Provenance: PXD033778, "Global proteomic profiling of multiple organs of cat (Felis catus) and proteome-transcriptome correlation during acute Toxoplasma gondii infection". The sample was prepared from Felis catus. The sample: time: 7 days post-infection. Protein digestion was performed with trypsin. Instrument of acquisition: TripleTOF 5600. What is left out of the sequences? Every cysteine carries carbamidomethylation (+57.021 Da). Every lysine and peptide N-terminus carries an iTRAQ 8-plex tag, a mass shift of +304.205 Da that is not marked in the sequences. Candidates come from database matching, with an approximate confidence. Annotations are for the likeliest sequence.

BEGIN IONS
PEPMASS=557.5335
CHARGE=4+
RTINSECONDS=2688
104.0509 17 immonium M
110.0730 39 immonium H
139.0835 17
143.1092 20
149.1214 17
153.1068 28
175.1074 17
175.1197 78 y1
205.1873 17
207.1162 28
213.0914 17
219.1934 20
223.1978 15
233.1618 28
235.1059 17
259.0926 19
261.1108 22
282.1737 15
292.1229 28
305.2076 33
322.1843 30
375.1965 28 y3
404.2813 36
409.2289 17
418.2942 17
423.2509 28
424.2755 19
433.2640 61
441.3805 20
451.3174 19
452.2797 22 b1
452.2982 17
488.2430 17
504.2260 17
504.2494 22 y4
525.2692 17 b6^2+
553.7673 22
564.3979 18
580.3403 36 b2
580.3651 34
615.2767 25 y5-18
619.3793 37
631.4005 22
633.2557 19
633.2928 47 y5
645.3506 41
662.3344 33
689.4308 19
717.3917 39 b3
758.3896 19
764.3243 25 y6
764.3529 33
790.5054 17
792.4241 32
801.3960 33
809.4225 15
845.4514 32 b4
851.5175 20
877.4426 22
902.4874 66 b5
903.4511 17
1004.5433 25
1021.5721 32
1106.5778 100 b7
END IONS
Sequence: FQHQGFGMLLMEEAER
Assignment confidence: strong
Elemental formula: C91[13C]7H151N26[15N]O28S2 | Precursor mass error: +8.1 ppm | Matched intensity: 34% | Bonds covered: 12 of 15 | Protein's organism: Felis catus | Measured neutral mass: 2226.105 Da | Order not fixed by the main ion series: M8-L10, A14-E15